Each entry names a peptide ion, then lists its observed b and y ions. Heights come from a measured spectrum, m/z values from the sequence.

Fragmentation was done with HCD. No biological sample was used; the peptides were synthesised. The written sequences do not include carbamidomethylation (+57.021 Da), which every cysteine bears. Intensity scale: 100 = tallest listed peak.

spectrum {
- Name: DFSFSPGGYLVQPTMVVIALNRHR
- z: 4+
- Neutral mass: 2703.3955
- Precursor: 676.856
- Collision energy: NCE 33
       M/Z    rel_int        ion
  175.1190         11         y1
  263.1026         11         b2
  312.1779          3         y2
  350.1347          6         b3
  440.2672          1       y7++
  469.6065          3     y12+++
  489.8014          5       y8++
  497.2031          1         b4
  539.3356          4       y9++
  584.2351          3         b5
  604.8559          7      y10++
  655.3797          8      y11++
  656.3718          2     y17+++
  695.4059          8         y5
  703.9061        100      y12++
  707.7299          6     y19+++
  736.7405          2     y20+++
  766.4431          1         y6
  767.9354         44      y13++
  795.3308          3         b8
  817.4696         39      y14++
  874.0116         14      y15++
  879.5272          2         y7
  955.5433          4      y16++
  978.5956          1         y8
  984.0540          5      y17++
 1012.5648          8      y18++
 1061.0912          5      y19++
 1071.4781          3        b10
 1077.6639          1         y9
}

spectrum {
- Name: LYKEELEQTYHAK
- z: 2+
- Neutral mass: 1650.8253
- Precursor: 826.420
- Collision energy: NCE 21
       M/Z    rel_int        ion
  277.1547         15         b2
  355.2088         15         y3
  405.2496         14         b3
  517.2637         14       b8++
  534.2922         14         b4
  619.3198         17         y5
  663.3348         12         b5
  688.3463        100      y11++
  747.3784         22         y6
  753.3672         45      b12++
  769.8779         18      y12++
  876.4210         24         y7
  989.5051         28         y8
 1118.5476         17         y9
 1247.5902         39        y10
}

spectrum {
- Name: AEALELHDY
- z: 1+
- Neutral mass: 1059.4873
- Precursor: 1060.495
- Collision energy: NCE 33
       M/Z    rel_int        ion
  201.0870          8         b2
  272.1241         34         b3
  385.2082         21         b4
  434.1670        100         y3
  514.2507         19         b5
  547.2511         25         y4
  627.3348          7         b6
  676.2937         10         y5
  764.3937         21         b7
  860.4149          7         y7
  879.4207         25         b8
}

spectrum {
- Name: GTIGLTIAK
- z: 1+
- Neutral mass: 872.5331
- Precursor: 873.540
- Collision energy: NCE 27
       M/Z    rel_int        ion
  331.2340         43         y3
  432.2816        100         y4
  543.3137         53         b6
  602.3872         52         y6
  656.3978         25         b7
  727.4349         29         b8
}

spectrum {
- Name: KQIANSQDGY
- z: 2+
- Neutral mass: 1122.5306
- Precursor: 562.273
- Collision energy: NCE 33
       M/Z    rel_int        ion
  182.0812        100         y1
  239.1026         56         y2
  257.1608         12         b2
  278.1661          1       b5++
  321.6821          9       b6++
  354.1296         14         y3
  370.2449         46         b3
  441.2820         27         b4
  443.2249          2       b8++
  482.1881          4         y4
  555.3250         20         b5
  569.2202          6         y5
  642.3569         16         b6
  683.2631          2         y6
  770.4155         18         b7
  885.4424         28         b8
  942.4639         15         b9
}

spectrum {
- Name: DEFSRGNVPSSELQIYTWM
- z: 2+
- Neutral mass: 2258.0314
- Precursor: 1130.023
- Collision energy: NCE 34
       M/Z    rel_int        ion
  245.0768          5         b2
  336.1376         44         y2
  437.1853          6         y3
  545.2516          4      b10++
  600.2487          5         y4
  635.2784          8         b5
  653.2889          9      b12++
  692.2998          3         b6
  709.8309          9      b13++
  773.8602          8      b14++
  806.3428         17         b7
  830.4023          9      b15++
  905.4112        100         b8
 1002.4639          5         b9
 1089.4960          4        b10
 1176.5280          4        b11
 1305.5706         16        b12
 1418.6547          7        b13
 1546.7133          4        b14
}

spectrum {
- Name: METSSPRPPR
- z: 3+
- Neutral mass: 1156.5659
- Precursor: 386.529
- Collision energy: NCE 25
       M/Z    rel_int        ion
  175.1190          1         y1
  261.0904          8         b2
  272.1717          1         y2
  311.6928          2       y5++
  355.2088          2       y6++
  362.1380          1         b3
  369.2245          2         y3
  398.7249          9       y7++
  449.2487        100       y8++
  513.7700         98       y9++
  622.3784          1         y5
  709.4104          1         y6
  796.4424          1         y7
}